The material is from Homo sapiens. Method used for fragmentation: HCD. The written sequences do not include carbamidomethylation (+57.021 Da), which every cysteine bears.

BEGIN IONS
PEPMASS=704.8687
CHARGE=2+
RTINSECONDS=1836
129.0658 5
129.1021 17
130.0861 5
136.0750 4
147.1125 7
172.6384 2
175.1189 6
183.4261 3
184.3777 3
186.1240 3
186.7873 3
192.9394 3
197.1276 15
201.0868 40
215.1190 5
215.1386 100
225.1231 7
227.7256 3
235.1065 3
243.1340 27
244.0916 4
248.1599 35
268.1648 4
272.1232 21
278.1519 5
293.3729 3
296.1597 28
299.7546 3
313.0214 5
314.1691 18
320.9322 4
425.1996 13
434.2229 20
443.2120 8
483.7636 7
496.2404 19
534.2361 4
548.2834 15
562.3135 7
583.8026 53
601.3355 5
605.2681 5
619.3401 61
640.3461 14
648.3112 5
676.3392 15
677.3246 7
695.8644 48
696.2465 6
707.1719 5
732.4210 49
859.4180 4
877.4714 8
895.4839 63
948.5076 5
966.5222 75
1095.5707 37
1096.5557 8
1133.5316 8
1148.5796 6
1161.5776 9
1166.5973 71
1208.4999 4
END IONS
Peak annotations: 434.22 is y4 | 562.31 is y5 +K | 619.34 is y6 +G | 732.42 is y7 +L | 895.48 is y8 +Y | 966.52 is y9 +A | 483.76 is y9^2 | 1095.57 is y10 +E | 548.28 is y10^2 | 1166.60 is y11 +A | 583.80 is y11^2 | 640.35 is y12^2 +I | 243.13 is b2 +EI | 314.17 is b3 +A | 443.21 is b4 +E | 601.34 is y6-18 | 877.47 is y8-18 | 948.51 is y9-18 | 1148.58 is y11-18 | 225.12 is b2-18 | 296.16 is b3-18 | 425.20 is b4-18 | 496.24 is b5-18 | 215.14 is a2 | 695.86 is prec-18^2 | 186.12 is internal GK | 201.09 is internal AE | 235.11 is internal AY | 272.12 is internal AEA | 136.08 is immonium Y
Candidate peptides: {"EIAEAYLGKTVTN": 0.99}
Theoretical neutral mass: 1407.7246 Da
Precursor error: -1.2 ppm
Matched intensity: 79%
Bonds covered: 9 of 12
Protein: Heat shock cognate 71 kDa protein (HSPA8, P11142)
Protein's organism: Homo sapiens
Measured neutral mass: 1407.723 Da
Stretches of unproven order: T10-N13